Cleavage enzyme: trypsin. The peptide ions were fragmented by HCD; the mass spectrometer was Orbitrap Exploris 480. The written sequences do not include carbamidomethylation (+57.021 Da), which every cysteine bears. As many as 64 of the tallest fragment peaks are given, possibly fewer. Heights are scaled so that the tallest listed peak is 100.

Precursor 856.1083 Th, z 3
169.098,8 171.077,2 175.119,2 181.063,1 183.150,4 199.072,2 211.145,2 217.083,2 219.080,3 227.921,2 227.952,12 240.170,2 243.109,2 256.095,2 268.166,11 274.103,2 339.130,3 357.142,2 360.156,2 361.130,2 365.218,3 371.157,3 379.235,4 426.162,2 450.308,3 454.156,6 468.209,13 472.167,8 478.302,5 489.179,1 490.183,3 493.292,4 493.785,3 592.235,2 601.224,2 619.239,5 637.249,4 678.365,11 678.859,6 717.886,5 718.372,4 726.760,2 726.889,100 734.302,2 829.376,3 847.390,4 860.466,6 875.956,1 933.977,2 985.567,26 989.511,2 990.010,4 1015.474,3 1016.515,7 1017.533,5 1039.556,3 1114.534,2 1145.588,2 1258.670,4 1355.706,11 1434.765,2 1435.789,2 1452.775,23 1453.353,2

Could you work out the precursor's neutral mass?
The expression (m/z − 1.00728) × 3 evaluates to 2565.303 Da.

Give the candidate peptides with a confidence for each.
ESGTDFPIPAVPPGTDPETEKLIR
ID confidence: secure

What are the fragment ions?
  169.10 int(PA)
  175.12 y(1)
  183.15 int(PI-28)
  199.07 b(2)-18
  211.15 int(PI)
  217.08 b(2)
  256.10 b(3)-18
  268.17 int(PAV)
  274.10 b(3)
  357.14 b(4)-18
  360.16 int(DFP)
  365.22 int(PAVP)
  371.16 int(PGTD)
  379.24 int(PIPA)
  468.21 int(PPGTD)
  472.17 b(5)-18
  478.30 int(PIPAV)
  490.18 b(5)
  493.29 y(8)^2
  619.24 b(6)-18
  637.25 b(6)
  678.37 y(12)^2
  717.89 y(13)-18^2
  718.37 y(13)-17^2
  726.89 y(13)^2
  734.30 b(7)
  829.38 b(8)-18
  847.39 b(8)
  860.47 y(16)^2
  985.57 y(8)
  1015.47 b(10)
  1114.53 b(11)
  1258.67 y(11)
  1355.71 y(12)
  1434.77 y(13)-18
  1452.78 y(13)

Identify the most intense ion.
What appears at m/z 726.889 is y(13)^2, namely the last 13 residues (PPGTDPETEKLIR), charge 2+.